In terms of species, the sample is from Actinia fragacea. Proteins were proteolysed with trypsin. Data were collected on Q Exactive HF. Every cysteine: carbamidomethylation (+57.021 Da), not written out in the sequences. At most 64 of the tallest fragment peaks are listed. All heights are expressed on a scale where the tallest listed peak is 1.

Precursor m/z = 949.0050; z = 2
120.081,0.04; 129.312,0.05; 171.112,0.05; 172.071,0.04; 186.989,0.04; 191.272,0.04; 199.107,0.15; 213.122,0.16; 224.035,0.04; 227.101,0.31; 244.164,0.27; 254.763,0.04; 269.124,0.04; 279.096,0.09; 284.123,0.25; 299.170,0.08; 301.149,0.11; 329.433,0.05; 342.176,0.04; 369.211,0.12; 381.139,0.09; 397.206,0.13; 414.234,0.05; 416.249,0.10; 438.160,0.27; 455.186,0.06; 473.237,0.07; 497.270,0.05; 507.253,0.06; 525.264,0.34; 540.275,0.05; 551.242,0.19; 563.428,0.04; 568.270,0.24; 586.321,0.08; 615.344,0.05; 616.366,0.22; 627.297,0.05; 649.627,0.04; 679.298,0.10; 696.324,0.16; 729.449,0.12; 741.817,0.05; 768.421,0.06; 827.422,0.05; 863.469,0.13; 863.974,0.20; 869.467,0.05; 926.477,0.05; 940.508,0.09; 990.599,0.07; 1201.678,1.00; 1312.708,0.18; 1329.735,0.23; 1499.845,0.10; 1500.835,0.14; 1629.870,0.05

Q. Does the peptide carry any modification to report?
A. None to report.

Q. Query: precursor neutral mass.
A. Neutral mass: 1895.995 Da; formula: (m/z − 1.00728) × 2.

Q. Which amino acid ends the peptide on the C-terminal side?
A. Lysine, symbol K.

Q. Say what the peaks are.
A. y2+ (244.164) | y4+ (416.249) | y6+ (616.366) | y7+ (729.449) | y11+ (1201.678) | y12+ (1329.735) | y14+ (1499.845) | y16++ (863.469) | b2+ (172.071) | b3+ (269.124) | b5+ (455.186) | b6+ (568.270) | b7+ (696.324) | y12-NH3+ (1312.708) | b4-NH3+ (381.139) | b5-NH3+ (438.160) | b6-NH3+ (551.242) | b7-NH3+ (679.298) | a6+ (540.275) | int. GL (171.112) | int. PE-CO (199.107) | int. PE (227.101) | int. PEG (284.123) | int. GLQ (299.170) | int. PEGL (397.206) | int. PDFL (473.237) | int. PEGLQ (525.264) | int. PDFLI (586.321) | F immonium (120.081) | y16++ isotope (863.974) | y14+ isotope (1500.835)

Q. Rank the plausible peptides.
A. GNPEGLQPDFLISLTAPK, 98%

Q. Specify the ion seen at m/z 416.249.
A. That peak, m/z 416.249, is y4+: the last 4 residues (TAPK), charge 1+.

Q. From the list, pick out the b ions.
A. b2, b3, b5, b6 and b7.

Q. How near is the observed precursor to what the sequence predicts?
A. The calculated m/z is 949.0069, so the error is -2.0 ppm.

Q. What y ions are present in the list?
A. y2, y4, y6, y7, y11, y12, y14 and y16.